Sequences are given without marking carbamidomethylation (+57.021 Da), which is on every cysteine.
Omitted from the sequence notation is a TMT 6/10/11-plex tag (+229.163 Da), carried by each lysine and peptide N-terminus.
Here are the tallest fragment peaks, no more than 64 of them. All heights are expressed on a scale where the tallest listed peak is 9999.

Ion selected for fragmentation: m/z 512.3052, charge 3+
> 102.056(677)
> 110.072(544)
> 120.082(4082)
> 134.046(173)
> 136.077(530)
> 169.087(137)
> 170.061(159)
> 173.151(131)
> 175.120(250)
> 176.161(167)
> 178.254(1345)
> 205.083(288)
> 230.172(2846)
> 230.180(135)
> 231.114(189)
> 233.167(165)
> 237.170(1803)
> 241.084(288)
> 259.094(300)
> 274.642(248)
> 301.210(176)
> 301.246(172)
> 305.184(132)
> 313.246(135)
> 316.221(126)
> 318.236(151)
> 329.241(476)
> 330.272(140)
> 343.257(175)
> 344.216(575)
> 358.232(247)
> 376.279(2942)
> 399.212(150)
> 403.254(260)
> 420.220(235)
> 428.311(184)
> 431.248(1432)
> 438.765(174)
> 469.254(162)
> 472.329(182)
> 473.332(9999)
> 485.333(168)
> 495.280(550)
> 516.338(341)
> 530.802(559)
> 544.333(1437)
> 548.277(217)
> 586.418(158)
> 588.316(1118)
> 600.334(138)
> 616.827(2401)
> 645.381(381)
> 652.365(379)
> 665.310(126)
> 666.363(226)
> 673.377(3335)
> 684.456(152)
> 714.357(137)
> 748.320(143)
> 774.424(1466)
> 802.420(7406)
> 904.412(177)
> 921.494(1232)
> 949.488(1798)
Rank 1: NSLEEFIPK - 99%
Modified residues: only the fixed ones | Calculated monoisotopic mass: 1533.8808 Da | Precursor error: +8.4 ppm | Intensity explained: 76% | From protein: Transcriptional regulator, CdaR (Dhaf_1182, B8G125) | Position in protein: 463-471 | Measured neutral mass: 1533.894 Da | Order taken from the database: none
Labelled peaks: 102.06 is immonium E | 120.08 is immonium F | 230.17 is intact tag | 237.17 is y2²⁺ | 241.08 is EE-H2O internal | 259.09 is EE internal | 316.22 is a1 | 344.22 is b1 | 376.28 is y1 | 403.25 is a2 | 431.25 is b2 | 473.33 is y2 | 516.34 is a3 | 544.33 is b3 | 586.42 is y3 | 645.38 is a4 | 673.38 is b4 | 774.42 is a5 | 802.42 is b5 | 921.49 is a6 | 949.49 is b6

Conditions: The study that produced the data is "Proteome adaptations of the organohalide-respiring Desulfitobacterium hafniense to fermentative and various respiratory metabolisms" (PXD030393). Derived from Desulfitobacterium hafniense DCB-2. The digest was prepared with trypsin. Note that the data were acquired on Orbitrap Fusion Lumos with HCD fragmentation.